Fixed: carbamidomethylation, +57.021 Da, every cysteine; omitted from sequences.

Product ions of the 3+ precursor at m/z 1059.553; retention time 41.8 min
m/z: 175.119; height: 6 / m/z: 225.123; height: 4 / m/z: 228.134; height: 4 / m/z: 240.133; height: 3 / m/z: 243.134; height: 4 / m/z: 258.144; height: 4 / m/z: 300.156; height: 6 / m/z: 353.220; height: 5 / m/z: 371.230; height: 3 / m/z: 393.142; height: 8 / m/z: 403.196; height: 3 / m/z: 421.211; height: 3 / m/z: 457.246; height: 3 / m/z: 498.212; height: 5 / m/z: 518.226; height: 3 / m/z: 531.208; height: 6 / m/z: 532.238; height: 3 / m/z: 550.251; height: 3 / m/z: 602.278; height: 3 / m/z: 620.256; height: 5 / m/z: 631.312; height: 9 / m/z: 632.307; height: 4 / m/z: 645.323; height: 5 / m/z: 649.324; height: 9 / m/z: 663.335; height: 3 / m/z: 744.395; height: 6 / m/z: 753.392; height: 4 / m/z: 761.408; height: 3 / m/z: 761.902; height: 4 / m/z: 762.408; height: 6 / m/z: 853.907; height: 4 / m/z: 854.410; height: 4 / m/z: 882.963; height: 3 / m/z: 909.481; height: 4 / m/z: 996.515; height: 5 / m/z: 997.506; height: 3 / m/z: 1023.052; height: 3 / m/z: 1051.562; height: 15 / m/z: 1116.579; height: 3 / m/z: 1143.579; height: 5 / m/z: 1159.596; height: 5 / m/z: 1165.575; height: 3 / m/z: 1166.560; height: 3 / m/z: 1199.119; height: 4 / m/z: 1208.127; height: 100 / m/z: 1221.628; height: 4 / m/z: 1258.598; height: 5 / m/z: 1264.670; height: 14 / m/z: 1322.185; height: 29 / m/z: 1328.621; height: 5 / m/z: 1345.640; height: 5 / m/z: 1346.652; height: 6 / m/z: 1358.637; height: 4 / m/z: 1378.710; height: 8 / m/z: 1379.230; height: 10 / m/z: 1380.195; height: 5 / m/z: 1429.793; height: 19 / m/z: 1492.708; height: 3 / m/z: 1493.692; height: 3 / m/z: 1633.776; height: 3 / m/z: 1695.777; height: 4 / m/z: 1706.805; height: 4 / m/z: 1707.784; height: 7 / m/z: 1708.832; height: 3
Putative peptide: VGTYIDLPSEGPAIIEGSRPPPGWPSAGSIR
Assignment confidence: 90%
Modifications: none | Chemical formula: C143H222N38O44 | Theoretical neutral mass: 3175.6302 Da | Intensity explained: 58% | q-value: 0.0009 | Measured neutral mass: 3175.637 Da | Residues whose order the peaks leave open: V1-T3, S9-E10, P12-E16, G17-R19, P20-I30
Fragment matches: 175.119 is y1 | 225.123 is internal-IE-H2O | 240.133 is b3-H2O | 243.134 is internal-IE | 258.144 is b3 | 300.156 is internal-IEG | 403.196 is b4-H2O | 421.211 is b4 | 631.312 is b6-H2O | 649.324 is b6 | 744.395 is b7-H2O | 761.408 is y15²⁺ | 762.408 is b7 | 1023.052 is y20²⁺ | 1051.562 is y21²⁺ | 1143.579 is b23-H2O²⁺ | 1159.596 is y23²⁺ | 1199.119 is y24-H2O²⁺ | 1208.127 is y24²⁺ | 1221.628 is y12 | 1264.670 is y25²⁺ | 1322.185 is y26²⁺ | 1378.710 is y27²⁺ | 1633.776 is y16-NH3

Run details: Sample from Nicotiana benthamiana. The study asks how TOR kinase regulates the chloroplast ppGpp synthase RSH3. Proteomic runs in Nicotiana benthamiana leaves test proximity labelling of proteins by TurboID-LST8 against a TurboID-YFP control (with or without co-expressed RSH3-GFP, 30 min or 2 h biotin). They also map phosphosites on immunoprecipitated RSH3 N-terminal region-GFP after TOR inhibition with AZD-8055 or a mock control. The sample: material: leaf; treatment: biotin labelling; time: 2 h; extract: streptavidin enrichment of biotinylated proteins. Cleaved with trypsin. Note that the data were acquired on Q Exactive with HCD fragmentation.